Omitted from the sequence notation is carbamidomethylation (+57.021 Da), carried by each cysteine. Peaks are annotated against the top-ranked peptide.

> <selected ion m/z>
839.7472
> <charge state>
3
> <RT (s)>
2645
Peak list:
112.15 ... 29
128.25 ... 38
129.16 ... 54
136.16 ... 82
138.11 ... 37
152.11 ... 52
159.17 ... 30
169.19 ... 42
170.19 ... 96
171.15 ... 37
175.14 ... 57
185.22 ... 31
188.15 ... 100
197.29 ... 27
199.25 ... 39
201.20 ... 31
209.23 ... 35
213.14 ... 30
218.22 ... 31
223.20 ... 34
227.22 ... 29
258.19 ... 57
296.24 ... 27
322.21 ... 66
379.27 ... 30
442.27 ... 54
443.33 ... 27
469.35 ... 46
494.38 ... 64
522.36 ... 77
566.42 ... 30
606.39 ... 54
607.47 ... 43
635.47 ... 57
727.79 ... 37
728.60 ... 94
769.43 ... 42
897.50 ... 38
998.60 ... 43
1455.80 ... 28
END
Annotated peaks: 175.14 (y1), 322.21 (y2), 469.35 (y3), 606.39 (y4), 769.43 (y5), 897.50 (y6), 201.20 (b2), 522.36 (b5), 635.47 (b6), 296.24 (b3-18), 998.60 (y7 or y16(2+)), 136.16 (immonium Y)
Peptide: LSIAHIPVTDNDNETQYHFFR
Reliability: very high, 99%
Elemental formula: C113H165N31O35
Matched intensity: 33%
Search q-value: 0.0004
Source protein: Uncharacterized ferredoxin-like protein YdhX (ydhX, Q8X616)
Taxon: Escherichia coli
Precursor neutral mass: 2516.220 Da

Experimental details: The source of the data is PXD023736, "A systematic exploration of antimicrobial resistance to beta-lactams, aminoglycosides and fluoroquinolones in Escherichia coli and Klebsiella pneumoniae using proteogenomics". Source species: Escherichia coli. Sample conditions: material: cell pellet; medium: Mueller-Hinton II broth; time: overnight culture. The protease here was trypsin. The spectra come from Orbitrap Fusion Lumos, and fragmentation was by HCD. The fragment scans are low resolution (about ±0.5 m/z).